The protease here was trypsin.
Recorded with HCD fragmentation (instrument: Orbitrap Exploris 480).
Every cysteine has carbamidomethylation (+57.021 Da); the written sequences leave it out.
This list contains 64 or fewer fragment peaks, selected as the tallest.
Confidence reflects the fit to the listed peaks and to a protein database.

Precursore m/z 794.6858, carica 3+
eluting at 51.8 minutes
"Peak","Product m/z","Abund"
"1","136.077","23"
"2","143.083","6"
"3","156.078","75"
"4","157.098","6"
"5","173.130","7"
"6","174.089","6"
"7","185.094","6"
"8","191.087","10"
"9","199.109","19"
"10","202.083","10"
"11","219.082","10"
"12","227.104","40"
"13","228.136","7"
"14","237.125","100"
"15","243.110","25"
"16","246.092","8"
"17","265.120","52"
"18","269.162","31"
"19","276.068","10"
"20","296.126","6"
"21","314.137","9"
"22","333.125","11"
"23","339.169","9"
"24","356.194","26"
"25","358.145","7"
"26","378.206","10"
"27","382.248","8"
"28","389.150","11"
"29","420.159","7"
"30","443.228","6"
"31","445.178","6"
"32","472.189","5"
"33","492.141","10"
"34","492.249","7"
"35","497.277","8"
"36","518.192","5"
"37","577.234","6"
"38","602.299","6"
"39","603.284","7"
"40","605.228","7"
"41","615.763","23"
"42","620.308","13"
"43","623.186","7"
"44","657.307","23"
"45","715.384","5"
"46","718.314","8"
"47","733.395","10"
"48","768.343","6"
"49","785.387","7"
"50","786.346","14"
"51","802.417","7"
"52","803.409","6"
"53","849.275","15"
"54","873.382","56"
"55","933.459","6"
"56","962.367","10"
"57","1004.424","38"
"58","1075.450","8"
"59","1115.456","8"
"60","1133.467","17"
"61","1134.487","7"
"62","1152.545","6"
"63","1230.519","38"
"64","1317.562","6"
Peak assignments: 156.078 is y1 +H | 269.162 is y2 +L | 382.248 is y3 +I | 497.277 is y4 +D | 657.307 is y5 +C | 786.346 is y6 +E | 873.382 is y7 +S | 1004.424 is y8 +M | 1133.467 is y9 +E | 1230.519 is y10 +P | 615.763 is y10(2+) | 1317.562 is y11 +S | 265.120 is b2 +TY | 378.206 is b3 +I | 492.249 is b4 +N | 620.308 is b5 +Q | 733.395 is b6 +L | 1152.545 is b10 | 768.343 is y6-18 | 1115.456 is y9-18 | 602.299 is b5-18 | 603.284 is b5-17 | 715.384 is b6-18 | 802.417 is b7-18 | 933.459 is b8-18 | 237.125 is a2 | 157.098 is int SP-28 | 174.089 is int NS-28 | 185.094 is int SP | 191.087 is int SM-28 | 199.109 is int PE-28 | 202.083 is int NS | 219.082 is int SM | 227.104 is int PE | 228.136 is int IN | 243.110 is int NQ | 246.092 is int MN | 276.068 is int CD | 296.126 is int SPE-18 | 314.137 is int SPE | 333.125 is int SMN | 356.194 is int INQ | 358.145 is int PEM | 389.150 is int CDI | 420.159 is int SMNS | 443.228 is int NQLS | 445.178 is int SPEM | 492.141 is int SECD | 518.192 is int ECDI | 136.077 is immonium Y
Assignment: TYINQLSMNSPEMSECDILH
Certainty: 99%
Theoretical neutral mass: 2381.0338 Da
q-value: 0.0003
Peptide ends: one end was not made by the enzyme
Order not fixed by the main ion series: T1-Y2, S7-N9